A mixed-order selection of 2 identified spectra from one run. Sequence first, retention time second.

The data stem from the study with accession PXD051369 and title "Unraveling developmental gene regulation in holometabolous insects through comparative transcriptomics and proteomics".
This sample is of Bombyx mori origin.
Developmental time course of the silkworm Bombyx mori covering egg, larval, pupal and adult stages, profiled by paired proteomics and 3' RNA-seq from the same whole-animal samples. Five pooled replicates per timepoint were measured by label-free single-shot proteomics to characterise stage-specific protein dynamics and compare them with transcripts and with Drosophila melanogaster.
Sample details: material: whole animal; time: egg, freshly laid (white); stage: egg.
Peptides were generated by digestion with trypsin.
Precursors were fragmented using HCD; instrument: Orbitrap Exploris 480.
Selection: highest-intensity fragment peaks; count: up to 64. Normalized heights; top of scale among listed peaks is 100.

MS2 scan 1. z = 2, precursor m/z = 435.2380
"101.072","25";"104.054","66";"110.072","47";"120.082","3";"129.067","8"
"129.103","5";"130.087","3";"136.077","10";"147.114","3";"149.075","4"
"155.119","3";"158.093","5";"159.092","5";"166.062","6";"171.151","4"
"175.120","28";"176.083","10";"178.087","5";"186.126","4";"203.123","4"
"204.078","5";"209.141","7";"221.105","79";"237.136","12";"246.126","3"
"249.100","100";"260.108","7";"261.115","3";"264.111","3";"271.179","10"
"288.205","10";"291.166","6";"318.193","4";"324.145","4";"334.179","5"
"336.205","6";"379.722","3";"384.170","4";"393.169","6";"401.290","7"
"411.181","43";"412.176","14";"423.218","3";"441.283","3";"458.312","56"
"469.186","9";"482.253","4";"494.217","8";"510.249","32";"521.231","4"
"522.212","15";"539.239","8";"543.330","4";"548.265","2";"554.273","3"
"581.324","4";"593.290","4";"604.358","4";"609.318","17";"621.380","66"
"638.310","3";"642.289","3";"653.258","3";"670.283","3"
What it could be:
- [Glu->pyro-Glu]-EHYGLIR 0.90
Peak assignments: 110.07 (imm(H)), 136.08 (imm(Y)), 158.09 (y(1)-17), 175.12 (y(1)), 221.11 (a(2)), 249.10 (b(2)), 271.18 (y(2)-17), 288.21 (y(2)), 334.18 (internal YGL), 379.72 (y(6)^2), 384.17 (a(3)), 401.29 (y(3)), 441.28 (y(4)-17), 458.31 (y(4)), 469.19 (b(4)), 621.38 (y(5))
Recorded at 55.2 min

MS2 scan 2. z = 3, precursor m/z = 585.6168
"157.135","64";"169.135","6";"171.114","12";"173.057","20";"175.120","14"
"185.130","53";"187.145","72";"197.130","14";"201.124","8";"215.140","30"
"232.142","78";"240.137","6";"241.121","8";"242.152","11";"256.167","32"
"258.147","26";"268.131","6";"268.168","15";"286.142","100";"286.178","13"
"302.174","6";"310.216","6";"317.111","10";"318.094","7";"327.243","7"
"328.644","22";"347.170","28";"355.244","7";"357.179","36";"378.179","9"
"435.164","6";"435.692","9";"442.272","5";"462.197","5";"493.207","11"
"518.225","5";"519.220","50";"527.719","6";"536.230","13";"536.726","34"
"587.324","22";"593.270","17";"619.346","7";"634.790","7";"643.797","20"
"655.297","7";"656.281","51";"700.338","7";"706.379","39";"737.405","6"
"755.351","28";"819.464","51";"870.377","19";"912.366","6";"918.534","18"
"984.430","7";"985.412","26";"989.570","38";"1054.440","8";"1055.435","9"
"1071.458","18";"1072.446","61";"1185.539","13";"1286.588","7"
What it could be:
- DGLALTLSNDVHGN[Deamidated]DGR 0.99
Peak assignments: 157.14 (internal LA-28), 171.11 (internal GL), 173.06 (b(2)), 175.12 (y(1)), 185.13 (internal LA), 187.15 (internal LT-28), 197.13 (internal LT-18), 201.12 (internal LS), 215.14 (internal LT), 232.14 (y(2)), 242.15 (internal GLA), 258.15 (a(3)), 268.13 (b(3)-18), 268.17 (internal ALT-18), 286.14 (b(3)), 286.18 (internal ALT), 302.17 (internal TLS), 317.11 (internal SND), 328.64 (y(6)^2), 347.17 (y(3)), 357.18 (b(4)), 378.18 (y(7)^2), 435.69 (y(8)^2), 462.20 (y(4)), 519.22 (y(5)), 527.72 (y(10)-17^2), 536.23 (y(10)^2), 634.79 (y(12)-17^2), 656.28 (y(6)), 755.35 (y(7)), 870.38 (y(8)), 984.43 (y(9)), 1071.46 (y(10))
Recorded at 78.4 min